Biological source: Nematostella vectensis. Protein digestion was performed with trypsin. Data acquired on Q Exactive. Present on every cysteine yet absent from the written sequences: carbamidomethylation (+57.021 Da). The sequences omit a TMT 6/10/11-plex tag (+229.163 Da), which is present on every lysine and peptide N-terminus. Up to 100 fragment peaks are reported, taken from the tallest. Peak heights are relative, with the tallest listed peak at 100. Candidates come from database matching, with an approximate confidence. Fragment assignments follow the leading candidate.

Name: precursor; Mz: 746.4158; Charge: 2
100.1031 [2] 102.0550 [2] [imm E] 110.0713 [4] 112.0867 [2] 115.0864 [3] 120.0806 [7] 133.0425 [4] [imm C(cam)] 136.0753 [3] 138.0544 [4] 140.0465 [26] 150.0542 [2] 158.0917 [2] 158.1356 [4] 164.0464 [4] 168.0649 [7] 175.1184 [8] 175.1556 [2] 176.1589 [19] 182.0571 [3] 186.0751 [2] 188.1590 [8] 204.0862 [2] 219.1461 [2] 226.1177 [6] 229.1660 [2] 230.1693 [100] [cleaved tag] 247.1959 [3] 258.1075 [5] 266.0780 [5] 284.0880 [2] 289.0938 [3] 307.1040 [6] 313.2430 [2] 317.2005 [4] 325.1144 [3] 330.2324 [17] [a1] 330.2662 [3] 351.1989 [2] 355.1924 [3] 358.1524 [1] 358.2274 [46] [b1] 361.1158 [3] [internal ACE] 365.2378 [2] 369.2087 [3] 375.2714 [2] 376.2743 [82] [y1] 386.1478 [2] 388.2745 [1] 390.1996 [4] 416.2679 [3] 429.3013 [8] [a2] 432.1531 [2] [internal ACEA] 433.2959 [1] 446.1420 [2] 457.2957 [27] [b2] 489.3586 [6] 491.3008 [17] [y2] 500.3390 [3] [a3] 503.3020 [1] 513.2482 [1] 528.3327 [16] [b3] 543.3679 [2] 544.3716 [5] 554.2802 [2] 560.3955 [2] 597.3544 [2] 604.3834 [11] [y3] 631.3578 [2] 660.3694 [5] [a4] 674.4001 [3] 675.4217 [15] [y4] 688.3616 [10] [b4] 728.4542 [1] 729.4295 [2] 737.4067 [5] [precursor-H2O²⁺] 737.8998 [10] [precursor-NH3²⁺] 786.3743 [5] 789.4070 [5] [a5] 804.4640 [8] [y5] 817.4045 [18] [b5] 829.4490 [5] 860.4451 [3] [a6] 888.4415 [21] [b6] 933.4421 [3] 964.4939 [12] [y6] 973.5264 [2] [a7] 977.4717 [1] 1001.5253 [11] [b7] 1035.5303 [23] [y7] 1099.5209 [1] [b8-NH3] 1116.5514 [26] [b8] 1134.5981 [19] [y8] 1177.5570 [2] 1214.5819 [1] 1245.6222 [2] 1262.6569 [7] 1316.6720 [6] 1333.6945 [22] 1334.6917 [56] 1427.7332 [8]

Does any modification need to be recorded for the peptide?
No modifications to list.

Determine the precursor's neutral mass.
First m/z − 1.00728, then × 2: 1490.817 Da.

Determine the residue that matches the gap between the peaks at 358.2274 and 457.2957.
The observed gap, 99.0683, agrees with the residue mass of valine (V), 99.0684.

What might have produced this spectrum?
QVACEAIDK (99%)

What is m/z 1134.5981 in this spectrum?
m/z 1134.5981 represents y8, namely the last 8 residues (VACEAIDK), charge 1+.